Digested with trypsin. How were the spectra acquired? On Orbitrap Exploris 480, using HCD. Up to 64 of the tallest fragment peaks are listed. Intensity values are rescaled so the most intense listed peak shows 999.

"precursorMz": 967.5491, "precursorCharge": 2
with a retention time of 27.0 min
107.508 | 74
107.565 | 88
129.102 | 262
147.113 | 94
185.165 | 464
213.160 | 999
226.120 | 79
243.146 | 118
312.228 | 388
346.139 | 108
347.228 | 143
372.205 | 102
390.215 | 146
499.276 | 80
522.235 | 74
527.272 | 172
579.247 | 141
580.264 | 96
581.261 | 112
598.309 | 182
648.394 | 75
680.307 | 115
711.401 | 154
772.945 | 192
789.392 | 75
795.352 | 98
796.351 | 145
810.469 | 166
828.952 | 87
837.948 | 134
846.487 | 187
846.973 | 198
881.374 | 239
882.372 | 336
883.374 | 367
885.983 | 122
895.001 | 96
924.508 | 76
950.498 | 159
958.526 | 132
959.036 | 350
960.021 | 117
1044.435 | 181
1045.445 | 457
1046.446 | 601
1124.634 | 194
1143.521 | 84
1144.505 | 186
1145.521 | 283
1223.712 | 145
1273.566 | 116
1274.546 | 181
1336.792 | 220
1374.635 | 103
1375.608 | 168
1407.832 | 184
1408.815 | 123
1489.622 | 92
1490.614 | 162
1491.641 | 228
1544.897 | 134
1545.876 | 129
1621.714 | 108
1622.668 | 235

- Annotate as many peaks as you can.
  147.113 y1; 347.228 y3; 648.394 y6; 1124.634 y10; 1223.712 y11; 1336.792 y12; 1407.832 y13; 1544.897 y14; 772.945 y14 2+; 846.487 y15 2+; 243.146 b2; 390.215 b3; 527.272 b4; 598.309 b5; 711.401 b6; 810.469 b7; 924.508 b8; 837.948 b15 2+; 129.102 y1-H2O; 226.120 b2-NH3; 372.205 b3-H2O; 828.952 b15-H2O 2+; 885.983 b16-NH3 2+; 499.276 a4; 958.526 precursor-H2O 2+; 959.036 precursor-NH3 2+

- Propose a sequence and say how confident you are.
  - NKFHALVNKYASTLSIK, 99%